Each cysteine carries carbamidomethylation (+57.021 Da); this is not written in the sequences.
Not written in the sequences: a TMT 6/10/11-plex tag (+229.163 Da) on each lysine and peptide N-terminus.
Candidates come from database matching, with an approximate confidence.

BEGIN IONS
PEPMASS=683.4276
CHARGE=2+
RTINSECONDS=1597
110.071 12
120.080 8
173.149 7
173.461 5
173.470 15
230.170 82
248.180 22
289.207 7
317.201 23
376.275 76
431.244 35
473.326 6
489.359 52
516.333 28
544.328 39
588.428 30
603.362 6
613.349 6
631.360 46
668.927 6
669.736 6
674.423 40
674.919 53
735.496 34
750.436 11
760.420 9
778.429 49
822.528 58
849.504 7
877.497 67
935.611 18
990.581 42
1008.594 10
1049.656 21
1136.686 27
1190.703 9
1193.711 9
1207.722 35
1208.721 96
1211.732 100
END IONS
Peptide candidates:
1. SNLSFVLK (0.99)
Error: -2.0 ppm; Cleavages seen: 7 of 7; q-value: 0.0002; Precursor neutral mass: 1364.841 Da
Fragment matches: cleaved tag at 230.170; y1+ at 376.275; b6+ at 877.497; y5+ at 822.528; p-NH3++ at 674.919; y2+ at 489.359; b5+ at 778.429; b4+ at 631.360; b7+ at 990.581; p-H2O++ at 674.423; b3+ at 544.328; b2+ at 431.244; y4+ at 735.496; y3+ at 588.428; a3+ at 516.333; b1+ at 317.201; y7+ at 1049.656; y6+ at 935.611; a5+ at 750.436; b5-H2O+ at 760.420; F immonium at 120.080; a6+ at 849.504; a1+ at 289.207; b4-H2O+ at 613.349; a4+ at 603.362

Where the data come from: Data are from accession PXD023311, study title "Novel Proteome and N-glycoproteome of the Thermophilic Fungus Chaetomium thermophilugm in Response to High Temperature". The sample originates from Thermochaetoides thermophila. Sample details: strain: CGMCC 3.17990; material: mycelium; medium: CCM medium; time: 3 days growth; temperature: 30, 50 and 55 °C mixed in one TMT set; fraction: 10. Proteins were digested with trypsin. Precursors were fragmented using HCD; instrument: Q Exactive Plus.